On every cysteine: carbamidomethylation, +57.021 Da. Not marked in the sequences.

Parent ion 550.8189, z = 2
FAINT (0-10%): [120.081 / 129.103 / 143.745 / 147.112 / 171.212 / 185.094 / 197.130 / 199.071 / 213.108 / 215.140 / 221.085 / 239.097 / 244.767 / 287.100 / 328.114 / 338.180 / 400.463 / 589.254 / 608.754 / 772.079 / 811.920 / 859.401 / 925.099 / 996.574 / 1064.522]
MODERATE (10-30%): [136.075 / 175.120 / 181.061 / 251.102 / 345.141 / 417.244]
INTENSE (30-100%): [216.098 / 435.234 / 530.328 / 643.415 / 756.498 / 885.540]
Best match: SQELLLLER
Assignment confidence: very high
Alternatives: none in contention
Intensity explained: 67%; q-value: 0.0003; From protein: Uncharacterized protein LOC113499821 isoform X1 (LOC113499821, A0A7E5W6D0); Position in protein: 244-252; Observed mass: 1099.623 Da; Stretches of unproven order: S1-Q2, L7-E8
Fragment annotation: y1 175.120, y3 417.244, y4 530.328, y5 643.415, y6 756.498, y7 885.540, b2 216.098, b3 345.141, y8-NH3 996.574, b2-NH3 199.071, b3-NH3 328.114

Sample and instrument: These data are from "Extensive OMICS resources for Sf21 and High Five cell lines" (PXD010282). Species listed for the study: Spodoptera frugiperda and Trichoplusia ni. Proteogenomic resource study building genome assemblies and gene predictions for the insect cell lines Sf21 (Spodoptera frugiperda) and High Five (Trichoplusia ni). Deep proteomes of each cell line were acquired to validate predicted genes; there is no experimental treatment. The peptides come from proteins digested with trypsin. Note that fragments of known charge are reported as if singly charged.